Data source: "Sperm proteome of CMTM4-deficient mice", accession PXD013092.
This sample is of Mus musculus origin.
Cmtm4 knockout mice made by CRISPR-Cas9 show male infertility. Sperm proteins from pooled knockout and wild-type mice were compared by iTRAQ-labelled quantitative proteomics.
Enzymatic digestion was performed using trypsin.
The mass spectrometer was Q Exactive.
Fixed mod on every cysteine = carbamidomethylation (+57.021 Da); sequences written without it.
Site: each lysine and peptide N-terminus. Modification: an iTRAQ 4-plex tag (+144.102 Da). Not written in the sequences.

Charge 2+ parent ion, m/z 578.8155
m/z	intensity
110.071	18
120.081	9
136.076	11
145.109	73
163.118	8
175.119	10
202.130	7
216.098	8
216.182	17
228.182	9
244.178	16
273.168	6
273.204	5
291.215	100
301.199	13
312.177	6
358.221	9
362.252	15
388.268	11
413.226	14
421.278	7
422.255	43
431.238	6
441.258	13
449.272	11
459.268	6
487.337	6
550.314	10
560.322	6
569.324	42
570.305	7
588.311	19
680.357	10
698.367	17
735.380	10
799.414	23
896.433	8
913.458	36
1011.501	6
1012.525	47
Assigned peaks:
* 291.215 = y1 +K
* 422.255 = y2 +M
* 569.324 = y3 +F
* 698.367 = y4 +E
* 799.414 = y5 +T
* 913.458 = y6 +N
* 244.178 = b1 +V
* 358.221 = b2 +N
* 459.268 = b3 +T
* 588.311 = b4 +E
* 735.380 = b5 +F
* 273.204 = y1-H2O
* 680.357 = y4-H2O
* 896.433 = y6-NH3
* 441.258 = b3-H2O
* 216.182 = a1
* 570.305 = prec-NH3++
* 216.098 = internal NT
* 120.081 = immonium F
* 145.109 = intact tag
Candidates, best first:
  VNTEFMK | very high, 99%
Modified residues: only the fixed ones
Calculated mass: 1155.6202 Da
Intensity explained: 68%
Backbone bonds with an ion: 6 of 6
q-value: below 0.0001
Neutral mass: 1155.616 Da
Order not fixed by the main ion series: none